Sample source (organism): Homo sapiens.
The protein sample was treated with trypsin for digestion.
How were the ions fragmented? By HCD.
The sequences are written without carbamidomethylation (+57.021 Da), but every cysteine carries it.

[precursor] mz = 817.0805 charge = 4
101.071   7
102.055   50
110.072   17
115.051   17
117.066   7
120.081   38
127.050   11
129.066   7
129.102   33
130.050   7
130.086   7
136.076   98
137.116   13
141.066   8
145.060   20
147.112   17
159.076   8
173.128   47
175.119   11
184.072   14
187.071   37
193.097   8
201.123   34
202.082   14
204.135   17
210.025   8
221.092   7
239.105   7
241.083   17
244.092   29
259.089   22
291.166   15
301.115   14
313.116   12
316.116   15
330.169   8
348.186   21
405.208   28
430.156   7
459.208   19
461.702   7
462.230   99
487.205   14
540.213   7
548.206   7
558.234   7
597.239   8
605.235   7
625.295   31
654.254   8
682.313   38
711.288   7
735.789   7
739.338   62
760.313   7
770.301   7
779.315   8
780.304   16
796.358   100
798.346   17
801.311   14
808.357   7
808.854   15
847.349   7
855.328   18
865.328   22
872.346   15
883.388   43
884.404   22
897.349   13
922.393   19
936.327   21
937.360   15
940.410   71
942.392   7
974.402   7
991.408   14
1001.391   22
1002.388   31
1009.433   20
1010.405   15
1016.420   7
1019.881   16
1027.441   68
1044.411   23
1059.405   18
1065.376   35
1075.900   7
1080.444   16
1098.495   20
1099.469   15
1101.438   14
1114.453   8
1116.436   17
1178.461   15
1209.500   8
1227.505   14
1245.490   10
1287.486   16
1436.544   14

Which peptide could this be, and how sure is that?
[Acetyl]-GGSGGSHGGGSGFGGESGGSYGGGEEASGSGGGYGGGSGK (prob. 0.99)

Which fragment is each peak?
102.055: imm E | 110.072: imm H | 115.051: int(GG) | 117.066: int(GS-CO) | 120.081: imm F | 127.050: int(GS-H2O) | 129.066: a2 | 129.102: y1-H2O | 130.086: y1-NH3 | 136.076: imm Y | 141.066: int(AS-H2O) | 145.060: int(GS) | 147.112: y1 | 159.076: int(AS) | 184.072: int(GSG-H2O) | 187.071: int(GE) | 193.097: int(YG-CO) | 202.082: int(GSG) | 204.135: y2 | 221.092: int(YG) | 244.092: b3 | 291.166: y3 | 301.115: b4 | 348.186: y4 | 405.208: y5 | 461.702: y12-H2O²⁺ | 462.230: y6 | 625.295: y7 | 682.313: y8 | 735.789: b19-H2O²⁺ | 739.338: y9 | 796.358: y10 | 883.388: y11 | 897.349: b12 | 922.393: y12-H2O | 940.410: y12 | 1009.433: y13-H2O | 1010.405: y13-NH3 | 1016.420: a13 | 1019.881: b25²⁺ | 1027.441: y13 | 1044.411: b13 | 1098.495: y14 | 1101.438: b14 | 1209.500: y15-H2O | 1227.505: y15 | 1287.486: b16

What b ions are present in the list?
b3, b4, b12, b13, b14, b16 and b25.